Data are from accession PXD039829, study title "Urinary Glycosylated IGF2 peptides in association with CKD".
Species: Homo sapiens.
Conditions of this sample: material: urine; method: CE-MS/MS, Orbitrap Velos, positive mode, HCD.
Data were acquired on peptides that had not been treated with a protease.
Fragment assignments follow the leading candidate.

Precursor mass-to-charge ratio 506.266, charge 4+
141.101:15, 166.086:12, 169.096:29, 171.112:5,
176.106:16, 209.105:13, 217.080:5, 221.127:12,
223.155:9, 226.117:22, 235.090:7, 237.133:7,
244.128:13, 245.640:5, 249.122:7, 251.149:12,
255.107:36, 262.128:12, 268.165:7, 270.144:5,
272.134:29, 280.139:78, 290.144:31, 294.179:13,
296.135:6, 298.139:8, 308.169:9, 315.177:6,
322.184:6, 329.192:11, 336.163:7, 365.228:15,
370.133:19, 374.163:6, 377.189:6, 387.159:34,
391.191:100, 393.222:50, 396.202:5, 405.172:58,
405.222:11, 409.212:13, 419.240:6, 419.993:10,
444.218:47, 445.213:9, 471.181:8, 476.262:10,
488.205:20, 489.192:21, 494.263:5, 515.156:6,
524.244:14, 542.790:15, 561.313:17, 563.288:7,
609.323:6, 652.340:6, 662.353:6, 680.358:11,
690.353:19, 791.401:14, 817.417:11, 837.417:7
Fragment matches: 166.086 [y1], 294.179 [y2], 609.323 [y5], 680.358 [y6], 817.417 [y7], 494.263 [y9²⁺], 542.790 [y10²⁺], 280.139 [b3], 393.222 [b4], 245.640 [b5²⁺], 561.313 [b6], 690.353 [b7], 837.417 [b8], 391.191 [y3-H2O], 662.353 [y6-H2O], 262.128 [b3-H2O], 365.228 [a4], 268.165 [int PAV], 270.144 [int TPA], 296.135 [int HAS], 298.139 [int PAE], 308.169 [int AVH], 322.184 [int AHL], 405.222 [int PAVH], 419.240 [int AHLP], 476.262 [int PAVHA], 563.288 [int PAVHAS]
Top hit: AAHLPAEFTPAVHASLDKF, probability 99%
Intensity explained: 44% | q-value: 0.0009 | From protein: Hemoglobin subunit alpha (HBA1, P69905) | Residues: 111-129 | Measured neutral mass: 2021.035 Da